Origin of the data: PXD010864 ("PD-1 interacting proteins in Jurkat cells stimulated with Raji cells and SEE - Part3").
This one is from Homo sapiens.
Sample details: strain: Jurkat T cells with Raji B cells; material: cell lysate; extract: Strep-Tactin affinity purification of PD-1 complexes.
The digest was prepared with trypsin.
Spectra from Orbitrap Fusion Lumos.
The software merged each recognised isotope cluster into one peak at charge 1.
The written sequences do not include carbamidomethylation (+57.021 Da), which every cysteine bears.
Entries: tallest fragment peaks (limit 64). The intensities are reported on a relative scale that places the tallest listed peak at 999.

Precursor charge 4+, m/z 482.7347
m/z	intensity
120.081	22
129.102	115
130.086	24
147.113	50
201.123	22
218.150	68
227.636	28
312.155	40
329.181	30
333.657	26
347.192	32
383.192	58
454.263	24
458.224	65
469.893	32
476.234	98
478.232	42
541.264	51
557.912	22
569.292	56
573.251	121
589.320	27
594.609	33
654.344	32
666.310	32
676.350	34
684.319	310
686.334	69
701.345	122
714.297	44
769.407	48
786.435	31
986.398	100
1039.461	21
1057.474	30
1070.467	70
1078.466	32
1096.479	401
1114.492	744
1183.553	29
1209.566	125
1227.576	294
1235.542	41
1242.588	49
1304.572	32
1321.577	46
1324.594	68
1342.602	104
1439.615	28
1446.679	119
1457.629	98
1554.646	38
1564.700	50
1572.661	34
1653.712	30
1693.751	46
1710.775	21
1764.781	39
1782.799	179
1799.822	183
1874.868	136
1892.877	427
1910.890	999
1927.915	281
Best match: KKVDDDLGTIESLEEAK + a calcium ion in place of two protons (+37.947 Da) (site open)
Reliability: probable, 90%
Taxon: Homo sapiens | Precursor neutral mass: 1926.910 Da
Peaks accounted for:
y1: 147.11
y2: 218.15
y3: 347.19
y4: 476.23
y5: 589.32
y6: 676.35
y9: 1057.47
y10: 1114.49
y11: 1227.58
y12: 1342.60
y13: 1457.63
y14: 1572.66
y16: 1799.82
b2++: 129.10
b6: 701.35
b15: 1710.78
b16+++: 594.61
y1-NH3: 130.09
y2-NH3: 201.12
y3-H2O: 329.18
y4-H2O: 458.22
y9-H2O: 1039.46
y10-H2O: 1096.48
y11-H2O: 1209.57
y12-H2O: 1324.59
y13-H2O: 1439.62
y14-H2O: 1554.65
y15-H2O: 1653.71
y16-NH3: 1782.80
b4-NH3: 454.26
b4-NH3++: 227.64
b5-NH3: 569.29
b6-NH3: 684.32
b11-NH3: 1235.54
b14-NH3: 1564.70
b15-NH3: 1693.75
b16-NH3: 1764.78
precursor-H2O++++: 478.23
precursor: 1927.92